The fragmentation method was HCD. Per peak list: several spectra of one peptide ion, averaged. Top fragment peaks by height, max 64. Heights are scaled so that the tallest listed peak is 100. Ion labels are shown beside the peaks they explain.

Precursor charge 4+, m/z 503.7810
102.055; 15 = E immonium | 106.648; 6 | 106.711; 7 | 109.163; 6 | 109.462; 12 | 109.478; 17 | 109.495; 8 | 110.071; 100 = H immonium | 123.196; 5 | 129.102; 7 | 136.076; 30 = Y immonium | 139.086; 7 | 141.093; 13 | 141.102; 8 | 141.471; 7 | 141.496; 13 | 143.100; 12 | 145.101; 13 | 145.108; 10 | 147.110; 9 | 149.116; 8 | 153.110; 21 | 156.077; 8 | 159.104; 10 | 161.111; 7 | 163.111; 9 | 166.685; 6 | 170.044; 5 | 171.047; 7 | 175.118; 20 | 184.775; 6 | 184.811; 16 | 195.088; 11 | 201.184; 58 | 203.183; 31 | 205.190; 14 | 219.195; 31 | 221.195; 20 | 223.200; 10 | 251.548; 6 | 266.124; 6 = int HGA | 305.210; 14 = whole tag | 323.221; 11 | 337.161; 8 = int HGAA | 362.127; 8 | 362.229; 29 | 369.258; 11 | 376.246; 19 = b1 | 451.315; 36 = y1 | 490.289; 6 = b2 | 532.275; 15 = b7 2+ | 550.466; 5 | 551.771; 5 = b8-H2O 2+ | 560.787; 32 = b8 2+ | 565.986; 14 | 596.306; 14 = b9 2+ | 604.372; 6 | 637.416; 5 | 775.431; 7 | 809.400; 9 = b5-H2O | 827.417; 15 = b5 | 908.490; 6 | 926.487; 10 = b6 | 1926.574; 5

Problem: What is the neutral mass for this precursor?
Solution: In daltons, 2011.095, from (m/z − 1.00728) × 4.

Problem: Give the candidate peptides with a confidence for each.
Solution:
1) [iTRAQ8plex]-ANSYSVHGAALGEK[iTRAQ8plex] - high

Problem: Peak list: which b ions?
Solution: b1, b2, b5, b6, b7, b8 and b9.

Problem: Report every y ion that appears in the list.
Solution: y1.